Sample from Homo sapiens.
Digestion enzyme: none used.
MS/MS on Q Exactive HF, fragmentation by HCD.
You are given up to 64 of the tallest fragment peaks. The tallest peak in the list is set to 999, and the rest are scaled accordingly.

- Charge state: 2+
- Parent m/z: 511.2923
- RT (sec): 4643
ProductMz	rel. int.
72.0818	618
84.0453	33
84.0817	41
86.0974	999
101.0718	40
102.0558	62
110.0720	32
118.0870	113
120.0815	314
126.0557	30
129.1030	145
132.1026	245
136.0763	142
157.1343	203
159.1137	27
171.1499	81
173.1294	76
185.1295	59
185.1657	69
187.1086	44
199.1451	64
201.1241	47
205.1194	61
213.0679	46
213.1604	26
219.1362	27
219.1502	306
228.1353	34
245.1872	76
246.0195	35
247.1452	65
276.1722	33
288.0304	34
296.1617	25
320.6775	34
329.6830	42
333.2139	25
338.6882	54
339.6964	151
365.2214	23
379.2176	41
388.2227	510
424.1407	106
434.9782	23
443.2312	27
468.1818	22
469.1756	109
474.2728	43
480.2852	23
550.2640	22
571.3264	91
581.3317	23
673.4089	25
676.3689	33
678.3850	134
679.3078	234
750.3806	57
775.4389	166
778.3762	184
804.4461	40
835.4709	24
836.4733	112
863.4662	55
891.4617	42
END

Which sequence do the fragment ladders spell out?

The precursor has m/z 511.2923 and charge 2+, which gives a neutral mass of 1020.570 Da.

y series, C-terminal residue first, counted from water plus a proton (19.018):
y1 118.0870: +99.0692 = V
y2 205.1194: +87.0324 = S
y3 333.2139: +128.0945 = K
y4 480.2852: +147.0713 = F
y5 581.3317: +101.0465 = T
y6 678.3850: +97.0533 = P
y7 775.4389: +97.0539 = P
Step from the final y ion to the whole peptide (MH+): 246.14 = a gap, perhaps F + V

Together the steps give [gap 246.14]PPTFKSV, with each open stretch written as its mass.

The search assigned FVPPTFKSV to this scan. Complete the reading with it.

Gap 246.14 -> FV (246.137)
Calculated mass 1020.564 Da; observed 1020.570 Da.

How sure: 0.99
Ion assignments:
72.0818,V immonium
388.2227,y7(2+)
120.0815,F immonium
219.1502,a2
775.4389,y7
339.6964,y6(2+)
678.3850,y6
118.0870,y1
571.3264,PPTFK internal
247.1452,b2
205.1194,y2
187.1086,y2-H2O
474.2728,PTFK internal
84.0817,K-NH3 immonium
379.2176,y7-H2O(2+)
443.2312,PPTF internal
296.1617,PPT internal
333.2139,y3
581.3317,y5
480.2852,y4